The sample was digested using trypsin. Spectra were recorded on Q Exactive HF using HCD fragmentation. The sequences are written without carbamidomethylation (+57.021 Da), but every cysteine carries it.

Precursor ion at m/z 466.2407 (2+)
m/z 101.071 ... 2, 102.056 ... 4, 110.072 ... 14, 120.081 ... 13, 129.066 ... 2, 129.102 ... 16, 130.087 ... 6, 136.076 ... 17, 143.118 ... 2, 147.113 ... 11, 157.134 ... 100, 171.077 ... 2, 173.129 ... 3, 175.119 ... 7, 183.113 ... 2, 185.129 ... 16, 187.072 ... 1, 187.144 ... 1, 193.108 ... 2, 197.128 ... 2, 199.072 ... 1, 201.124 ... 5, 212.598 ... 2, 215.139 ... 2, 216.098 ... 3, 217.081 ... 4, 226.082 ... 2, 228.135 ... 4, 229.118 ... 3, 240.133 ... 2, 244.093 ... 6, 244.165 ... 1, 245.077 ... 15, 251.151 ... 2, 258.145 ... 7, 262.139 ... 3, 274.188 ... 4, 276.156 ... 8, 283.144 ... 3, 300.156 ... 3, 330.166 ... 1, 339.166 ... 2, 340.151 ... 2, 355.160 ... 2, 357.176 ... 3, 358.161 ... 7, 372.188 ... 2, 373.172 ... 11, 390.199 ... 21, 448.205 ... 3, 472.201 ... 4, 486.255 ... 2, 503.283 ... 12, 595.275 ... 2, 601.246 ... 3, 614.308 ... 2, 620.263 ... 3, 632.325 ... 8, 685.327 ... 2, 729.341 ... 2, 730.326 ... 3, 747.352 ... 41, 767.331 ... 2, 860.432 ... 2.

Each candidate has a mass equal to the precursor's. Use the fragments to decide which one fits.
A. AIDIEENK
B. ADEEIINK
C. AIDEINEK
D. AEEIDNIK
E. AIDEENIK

C
For the b and y ions, the match counts are 7 for A, 4 for B, 9 for C, 2 for D and 7 for E.

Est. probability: 0.99
Marked peaks:
* 102.056 = imm. E
* 129.102 = y1-H2O
* 130.087 = y1-NH3
* 147.113 = y1
* 157.134 = a2
* 185.129 = b2
* 201.124 = ID-CO internal
* 216.098 = NE-CO internal
* 217.081 = DE-CO internal
* 226.082 = NE-H2O internal
* 228.135 = IN internal
* 229.118 = ID internal
* 244.093 = NE internal
* 245.077 = DE internal
* 258.145 = y2-H2O
* 276.156 = y2
* 300.156 = b3
* 339.166 = EIN-H2O internal
* 340.151 = IDE-H2O internal
* 357.176 = EIN internal
* 358.161 = IDE internal
* 372.188 = y3-H2O
* 373.172 = y3-NH3
* 390.199 = y3
* 472.201 = DEIN internal
* 486.255 = y4-NH3
* 503.283 = y4
* 632.325 = y5
* 729.341 = y6-H2O
* 730.326 = y6-NH3
* 747.352 = y6
* 860.432 = y7